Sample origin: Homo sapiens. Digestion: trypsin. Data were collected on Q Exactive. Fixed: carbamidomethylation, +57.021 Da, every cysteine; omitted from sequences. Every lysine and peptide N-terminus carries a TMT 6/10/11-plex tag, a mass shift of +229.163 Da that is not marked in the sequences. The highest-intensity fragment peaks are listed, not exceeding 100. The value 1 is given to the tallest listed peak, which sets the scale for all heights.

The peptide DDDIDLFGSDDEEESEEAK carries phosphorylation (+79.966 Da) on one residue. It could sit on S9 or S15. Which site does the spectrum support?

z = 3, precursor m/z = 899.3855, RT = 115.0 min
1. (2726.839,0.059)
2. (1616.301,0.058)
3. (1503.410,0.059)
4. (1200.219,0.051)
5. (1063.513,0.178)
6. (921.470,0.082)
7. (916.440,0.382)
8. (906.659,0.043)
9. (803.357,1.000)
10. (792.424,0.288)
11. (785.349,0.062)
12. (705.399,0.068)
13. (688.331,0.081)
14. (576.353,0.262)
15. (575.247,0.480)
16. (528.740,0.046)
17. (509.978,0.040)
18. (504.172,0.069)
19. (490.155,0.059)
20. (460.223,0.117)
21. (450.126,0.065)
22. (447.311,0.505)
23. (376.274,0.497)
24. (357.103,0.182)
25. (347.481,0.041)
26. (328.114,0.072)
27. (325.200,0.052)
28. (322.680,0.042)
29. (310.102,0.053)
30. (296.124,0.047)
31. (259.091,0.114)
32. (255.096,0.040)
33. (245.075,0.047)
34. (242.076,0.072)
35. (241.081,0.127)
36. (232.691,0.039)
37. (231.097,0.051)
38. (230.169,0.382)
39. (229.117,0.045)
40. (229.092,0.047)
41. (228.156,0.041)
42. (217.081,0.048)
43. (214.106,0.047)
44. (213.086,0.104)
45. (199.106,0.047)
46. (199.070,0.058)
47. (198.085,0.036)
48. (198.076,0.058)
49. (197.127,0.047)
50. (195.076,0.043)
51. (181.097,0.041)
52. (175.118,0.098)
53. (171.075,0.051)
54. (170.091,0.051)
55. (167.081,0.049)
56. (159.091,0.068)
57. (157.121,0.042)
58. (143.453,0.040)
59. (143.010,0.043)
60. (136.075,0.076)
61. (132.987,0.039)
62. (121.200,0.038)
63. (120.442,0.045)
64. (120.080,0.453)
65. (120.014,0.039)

The modification sits at S9, so the peptide is DDDIDLFGS[Phospho]DDEEESEEAK. What is seen for y5 at 792.424 and y6 at 921.470 fits S9 and does not fit S15.

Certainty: confident, 99%
Labelled peaks: 120.080 [immonium F]; 199.070 [int ES-H2O]; 217.081 [int ES]; 229.117 [int DI]; 230.169 [intact tag]; 231.097 [int EE-CO]; 241.081 [int EE-H2O]; 245.075 [int DE]; 259.091 [int EE]; 376.274 [y1]; 447.311 [y2]; 460.223 [b2]; 575.247 [b3]; 576.353 [y3]; 688.331 [b4]; 705.399 [y4]; 785.349 [b5-H2O]; 792.424 [y5]; 803.357 [b5]; 916.440 [b6]; 921.470 [y6]; 1063.513 [b7]